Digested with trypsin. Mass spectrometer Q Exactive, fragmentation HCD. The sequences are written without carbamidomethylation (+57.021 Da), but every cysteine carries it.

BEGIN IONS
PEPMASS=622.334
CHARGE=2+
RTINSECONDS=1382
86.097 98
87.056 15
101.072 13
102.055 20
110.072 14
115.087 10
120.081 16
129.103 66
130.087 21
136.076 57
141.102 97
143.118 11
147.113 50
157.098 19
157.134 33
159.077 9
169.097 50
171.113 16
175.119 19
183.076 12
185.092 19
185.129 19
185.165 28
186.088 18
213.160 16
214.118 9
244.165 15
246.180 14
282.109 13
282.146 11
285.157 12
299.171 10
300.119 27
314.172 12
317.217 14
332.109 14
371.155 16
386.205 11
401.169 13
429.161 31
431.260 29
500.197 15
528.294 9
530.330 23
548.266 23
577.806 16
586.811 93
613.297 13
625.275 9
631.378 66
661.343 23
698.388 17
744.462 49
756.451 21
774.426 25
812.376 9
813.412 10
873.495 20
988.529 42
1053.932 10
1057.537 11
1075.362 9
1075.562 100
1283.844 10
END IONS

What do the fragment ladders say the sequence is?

Since the precursor at m/z 622.334 has charge 2+, its neutral mass is 1242.653 Da.

For the y series, read from the C-terminus and start from water plus a proton (19.018):
y1 147.113: +128.095 = K
y2 246.180: +99.067 = V
y3 317.217: +71.037 = A
y4 431.260: +114.043 = N
y5 530.330: +99.070 = V
y6 631.378: +101.048 = T
y7 744.462: +113.084 = L/I
y8 873.495: +129.033 = E
y9 988.529: +115.034 = D
y10 1075.562: +87.033 = S
From the last y ion up to MH+: 168.10 = possibly A + P (order not shown)

b ladder as read from the N-terminus, with a proton (1.007) as the base:
b2 169.097: +168.090 = possibly A + P (order not shown)
b4 371.155: +202.058 = possibly A + M, or D + S (order not shown)
b5 500.197: +129.042 = E

Together the steps give [gap 168.090]SDELTVNAVK, with each open stretch written as its mass. Mass does not tell L from I, so L stands for either.

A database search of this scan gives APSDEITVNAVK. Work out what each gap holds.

168.090: AP, 168.090 by calculation
Calculated mass 1242.646 Da; observed 1242.653 Da.

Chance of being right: 0.99
Annotation: 86.097: L/I immonium, 87.056: N immonium, 102.055: E immonium, 129.103: y_1-18, 130.087: y_1-17, 141.102: a_2, 143.118: int. AV-28, 147.113: y_1, 157.098: int. PS-28, 169.097: b_2, 171.113: int. AV, 185.092: int. PS, 186.088: int. NA, 214.118: int. VN, 246.180: y_2, 282.109: int. PSD-18, 285.157: int. VNA, 300.119: int. PSD, 317.217: y_3, 332.109: int. SDE, 371.155: b_4, 386.205: int. TVNA, 429.161: int. PSDE, 431.260: y_4, 500.197: b_5, 530.330: y_5, 577.806: y_11-18^2, 586.811: y_11^2, 631.378: y_6, 744.462: y_7, 873.495: y_8, 988.529: y_9, 1075.562: y_10